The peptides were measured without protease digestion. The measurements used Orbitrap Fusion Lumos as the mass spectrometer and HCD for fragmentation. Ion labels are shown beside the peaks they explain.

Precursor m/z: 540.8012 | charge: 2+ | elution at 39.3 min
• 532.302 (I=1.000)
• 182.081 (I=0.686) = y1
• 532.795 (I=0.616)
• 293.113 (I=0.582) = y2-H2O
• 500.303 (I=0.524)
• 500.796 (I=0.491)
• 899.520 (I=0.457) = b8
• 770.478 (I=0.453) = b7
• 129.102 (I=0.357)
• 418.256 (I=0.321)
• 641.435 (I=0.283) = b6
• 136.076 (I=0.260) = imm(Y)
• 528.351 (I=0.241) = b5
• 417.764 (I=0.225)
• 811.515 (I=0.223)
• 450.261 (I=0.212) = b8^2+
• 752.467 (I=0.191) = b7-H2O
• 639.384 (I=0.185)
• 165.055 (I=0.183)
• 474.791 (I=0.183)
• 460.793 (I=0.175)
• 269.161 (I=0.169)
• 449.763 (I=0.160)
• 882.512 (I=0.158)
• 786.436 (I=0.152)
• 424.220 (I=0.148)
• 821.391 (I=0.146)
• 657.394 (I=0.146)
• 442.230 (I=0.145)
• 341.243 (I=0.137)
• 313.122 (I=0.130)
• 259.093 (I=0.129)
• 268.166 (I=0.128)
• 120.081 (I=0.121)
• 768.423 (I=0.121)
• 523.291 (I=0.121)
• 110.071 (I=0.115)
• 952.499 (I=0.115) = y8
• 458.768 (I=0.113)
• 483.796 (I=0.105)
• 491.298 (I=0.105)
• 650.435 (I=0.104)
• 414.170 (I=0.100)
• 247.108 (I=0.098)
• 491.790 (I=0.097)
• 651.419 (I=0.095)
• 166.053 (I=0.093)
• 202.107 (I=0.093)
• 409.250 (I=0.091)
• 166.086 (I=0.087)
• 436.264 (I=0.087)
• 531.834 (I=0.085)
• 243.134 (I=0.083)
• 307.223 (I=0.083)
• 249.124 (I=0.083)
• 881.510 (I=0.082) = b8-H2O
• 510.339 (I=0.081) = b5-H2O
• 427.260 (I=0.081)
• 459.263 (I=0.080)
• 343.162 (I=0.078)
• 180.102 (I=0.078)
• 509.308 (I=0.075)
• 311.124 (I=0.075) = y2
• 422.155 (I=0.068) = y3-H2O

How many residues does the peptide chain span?
9 amino acid residues.

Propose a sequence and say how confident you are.
KSKAIIEEY (0.99)